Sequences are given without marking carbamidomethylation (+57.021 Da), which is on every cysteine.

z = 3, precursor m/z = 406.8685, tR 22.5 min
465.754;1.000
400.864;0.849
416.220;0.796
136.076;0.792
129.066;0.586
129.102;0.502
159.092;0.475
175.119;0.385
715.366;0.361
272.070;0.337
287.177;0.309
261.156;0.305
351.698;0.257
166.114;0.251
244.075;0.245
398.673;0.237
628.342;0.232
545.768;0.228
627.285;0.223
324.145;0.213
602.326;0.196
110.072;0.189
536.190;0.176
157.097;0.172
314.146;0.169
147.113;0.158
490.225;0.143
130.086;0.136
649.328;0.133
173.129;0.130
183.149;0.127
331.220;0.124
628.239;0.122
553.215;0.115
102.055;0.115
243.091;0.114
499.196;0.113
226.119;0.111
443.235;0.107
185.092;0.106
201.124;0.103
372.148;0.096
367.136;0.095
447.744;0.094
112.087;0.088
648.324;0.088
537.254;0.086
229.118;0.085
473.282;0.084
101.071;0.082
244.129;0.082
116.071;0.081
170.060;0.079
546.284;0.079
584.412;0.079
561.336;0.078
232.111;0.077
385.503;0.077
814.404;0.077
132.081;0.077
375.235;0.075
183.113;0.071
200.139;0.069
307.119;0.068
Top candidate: QCVEEIERR, probability 0.99
Molecular formula: C48H83N17O18S; Bond coverage: 7 of 8; Taxon: Homo sapiens; Neutral mass: 1217.584 Da
Identified fragments: 101.07 -> a1, 102.06 -> E immonium, 112.09 -> R-NH3 immonium, 166.11 -> y2(2+), 175.12 -> y1, 272.07 -> b2-NH3, 287.18 -> y4(2+), 331.22 -> y2, 351.70 -> y5(2+), 400.86 -> parent-H2O(3+), 416.22 -> y6(2+), 443.24 -> y3-NH3, 465.75 -> y7(2+), 499.20 -> b4-H2O, 537.25 -> y8-NH3(2+), 545.77 -> y8(2+), 628.24 -> b5-H2O, 814.40 -> y6-NH3

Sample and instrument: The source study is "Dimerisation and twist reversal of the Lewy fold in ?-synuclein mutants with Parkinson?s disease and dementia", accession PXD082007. Origin (species): Homo sapiens. Sample conditions: material: brain; extract: sarkosyl-insoluble fraction; clinical group: Parkinson's disease; method: label-free LC-MS/MS, Q Exactive Plus. Enzyme: trypsin. Fragmentation method: HCD.